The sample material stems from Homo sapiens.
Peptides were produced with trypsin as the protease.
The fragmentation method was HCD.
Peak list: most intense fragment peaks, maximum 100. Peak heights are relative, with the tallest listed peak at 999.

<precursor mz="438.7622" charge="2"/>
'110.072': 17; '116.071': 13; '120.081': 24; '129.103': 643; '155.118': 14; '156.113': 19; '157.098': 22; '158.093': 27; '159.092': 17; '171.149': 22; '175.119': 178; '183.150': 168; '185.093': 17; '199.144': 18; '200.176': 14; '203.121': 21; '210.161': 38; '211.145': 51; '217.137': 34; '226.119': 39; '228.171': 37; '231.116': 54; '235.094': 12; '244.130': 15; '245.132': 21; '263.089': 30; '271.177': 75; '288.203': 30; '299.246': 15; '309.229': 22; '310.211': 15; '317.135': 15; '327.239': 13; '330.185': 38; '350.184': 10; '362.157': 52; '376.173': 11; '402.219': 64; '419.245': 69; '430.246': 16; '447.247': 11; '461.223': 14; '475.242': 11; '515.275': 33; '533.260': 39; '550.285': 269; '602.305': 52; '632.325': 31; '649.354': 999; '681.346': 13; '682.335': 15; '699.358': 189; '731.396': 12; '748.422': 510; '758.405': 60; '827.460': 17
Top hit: KVVMMIR
How sure: very high
Chemical formula: C38H73N11O8S2; Theoretical neutral mass: 875.5085 Da; Precursor mass error: +1.5 ppm; Intensity explained: 67%; Precursor neutral mass: 875.510 Da
Matched peaks: 175.12 [y1]; 288.20 [y2]; 419.25 [y3]; 550.29 [y4]; 649.35 [y5]; 748.42 [y6]; 228.17 [b2]; 327.24 [b3]; 158.09 [y1-NH3]; 271.18 [y2-NH3]; 402.22 [y3-NH3]; 533.26 [y4-NH3]; 632.33 [y5-NH3]; 731.40 [y6-NH3]; 210.16 [b2-H2O]; 211.15 [b2-NH3]; 309.23 [b3-H2O]; 310.21 [b3-NH3]; 200.18 [a2]; 299.25 [a3]; 430.25 [p-NH3++]; 171.15 [int(VV-CO)]; 199.14 [int(VV)]; 203.12 [int(VM-CO)]; 217.14 [int(MI-CO)]; 231.12 [int(VM)]; 235.09 [int(MM-CO)]; 245.13 [int(MI)]; 263.09 [int(MM)]; 330.19 [int(VVM)]; 362.16 [int(VMM)]; 376.17 [int(MMI)]; 461.22 [int(VVMM)]; 475.24 [int(VMMI)]